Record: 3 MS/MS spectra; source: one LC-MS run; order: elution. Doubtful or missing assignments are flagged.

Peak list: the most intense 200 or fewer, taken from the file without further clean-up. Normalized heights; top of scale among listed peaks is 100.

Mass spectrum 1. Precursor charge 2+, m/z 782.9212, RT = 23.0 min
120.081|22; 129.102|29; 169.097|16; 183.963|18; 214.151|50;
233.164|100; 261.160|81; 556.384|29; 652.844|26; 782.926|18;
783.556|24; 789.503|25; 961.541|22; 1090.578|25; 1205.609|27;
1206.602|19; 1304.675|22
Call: IFVDEGDTVKRGTK (prob. 90%)
Formula: C68H113N19O23
Explained intensity: 67%
Neutral mass: 1563.828 Da
Identified fragments: 120.08 is Imm-F, 129.10 is y1-H2O, 233.16 is a2, 261.16 is b2, 652.84 is y12²⁺, 961.54 is y9, 1090.58 is y10, 1205.61 is y11, 1206.60 is y11 13C, 1304.68 is y12

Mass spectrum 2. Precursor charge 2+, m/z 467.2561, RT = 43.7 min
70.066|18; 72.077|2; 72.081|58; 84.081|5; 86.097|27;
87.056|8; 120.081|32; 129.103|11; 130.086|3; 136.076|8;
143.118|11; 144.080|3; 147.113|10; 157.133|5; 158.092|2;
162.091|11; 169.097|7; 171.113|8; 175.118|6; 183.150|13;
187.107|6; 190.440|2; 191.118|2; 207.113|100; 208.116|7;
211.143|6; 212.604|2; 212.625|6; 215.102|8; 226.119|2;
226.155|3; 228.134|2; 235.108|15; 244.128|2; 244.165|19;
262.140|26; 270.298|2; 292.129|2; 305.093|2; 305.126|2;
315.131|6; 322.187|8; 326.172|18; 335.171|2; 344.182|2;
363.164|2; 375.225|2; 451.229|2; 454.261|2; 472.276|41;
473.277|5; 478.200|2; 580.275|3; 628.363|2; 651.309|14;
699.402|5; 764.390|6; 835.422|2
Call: SFNIPLDK (prob. 85%)
Formula: C43H68N10O13
Explained intensity: 61%
Neutral mass: 932.498 Da
Identified fragments: 70.07 is Imm-P, 84.08 is Imm-K-NH3, 86.10 is Imm-L/I, 87.06 is Imm-N, 120.08 is Imm-F, 129.10 is y1-H2O, 130.09 is y1-NH3, 147.11 is y1, 183.15 is internal IP-CO, 207.11 is a2, 208.12 is a2 13C, 211.14 is internal IP, 228.13 is internal NI, 235.11 is b2, 244.13 is y2-H2O, 262.14 is y2, 326.17 is internal PLD, 375.23 is y3, 454.26 is y4-H2O, 472.28 is y4, 473.28 is y4 13C, 699.40 is y6

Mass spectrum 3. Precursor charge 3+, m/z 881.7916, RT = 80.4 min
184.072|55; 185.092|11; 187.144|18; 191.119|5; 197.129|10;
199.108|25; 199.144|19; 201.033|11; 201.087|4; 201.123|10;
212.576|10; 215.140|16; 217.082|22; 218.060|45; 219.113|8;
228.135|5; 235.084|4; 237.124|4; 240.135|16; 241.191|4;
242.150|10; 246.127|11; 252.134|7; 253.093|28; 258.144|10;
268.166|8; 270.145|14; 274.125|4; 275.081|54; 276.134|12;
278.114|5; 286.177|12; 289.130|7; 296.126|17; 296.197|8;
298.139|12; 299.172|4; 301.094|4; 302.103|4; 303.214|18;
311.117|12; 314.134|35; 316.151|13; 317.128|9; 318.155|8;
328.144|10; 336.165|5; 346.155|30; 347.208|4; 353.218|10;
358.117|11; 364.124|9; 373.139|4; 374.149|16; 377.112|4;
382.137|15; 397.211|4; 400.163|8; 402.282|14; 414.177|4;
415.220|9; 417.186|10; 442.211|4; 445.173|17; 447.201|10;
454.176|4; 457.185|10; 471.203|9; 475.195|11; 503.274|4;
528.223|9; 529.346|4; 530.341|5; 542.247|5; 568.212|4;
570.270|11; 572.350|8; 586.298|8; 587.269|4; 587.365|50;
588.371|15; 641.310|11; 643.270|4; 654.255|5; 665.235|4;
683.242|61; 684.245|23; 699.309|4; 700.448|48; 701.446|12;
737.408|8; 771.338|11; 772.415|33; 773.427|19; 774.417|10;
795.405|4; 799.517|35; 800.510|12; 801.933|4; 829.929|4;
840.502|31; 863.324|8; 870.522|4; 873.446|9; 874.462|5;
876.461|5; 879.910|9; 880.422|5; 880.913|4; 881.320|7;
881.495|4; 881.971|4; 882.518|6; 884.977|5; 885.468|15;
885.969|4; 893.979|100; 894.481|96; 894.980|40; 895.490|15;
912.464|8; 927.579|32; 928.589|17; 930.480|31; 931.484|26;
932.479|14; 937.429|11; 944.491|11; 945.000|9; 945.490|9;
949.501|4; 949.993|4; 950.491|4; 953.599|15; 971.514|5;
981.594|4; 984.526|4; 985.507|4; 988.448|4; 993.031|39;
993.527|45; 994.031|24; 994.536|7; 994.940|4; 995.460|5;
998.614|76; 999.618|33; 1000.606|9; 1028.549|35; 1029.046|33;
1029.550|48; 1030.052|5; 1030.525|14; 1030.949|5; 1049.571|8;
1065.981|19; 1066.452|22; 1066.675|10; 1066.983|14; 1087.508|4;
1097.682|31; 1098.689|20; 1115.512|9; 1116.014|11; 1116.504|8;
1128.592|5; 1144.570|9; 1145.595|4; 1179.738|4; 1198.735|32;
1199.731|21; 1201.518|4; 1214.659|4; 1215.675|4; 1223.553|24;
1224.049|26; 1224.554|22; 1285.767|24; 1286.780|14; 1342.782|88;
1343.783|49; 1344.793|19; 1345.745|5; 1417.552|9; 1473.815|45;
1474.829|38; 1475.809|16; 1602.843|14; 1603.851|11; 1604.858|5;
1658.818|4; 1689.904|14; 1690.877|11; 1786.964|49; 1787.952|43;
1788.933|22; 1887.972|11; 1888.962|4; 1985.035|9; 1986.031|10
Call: not identified
Neutral mass: 2642.353 Da

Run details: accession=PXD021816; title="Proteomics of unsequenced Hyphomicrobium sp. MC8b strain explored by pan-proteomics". Organism: Hyphomicrobium sp. MC8b. Sample conditions: strain: MC8b; material: cells; medium: mineral minimal medium; time: exponential phase; genome: PRJEB40967. Digestion enzyme: trypsin. The instrument used was Q Exactive HF.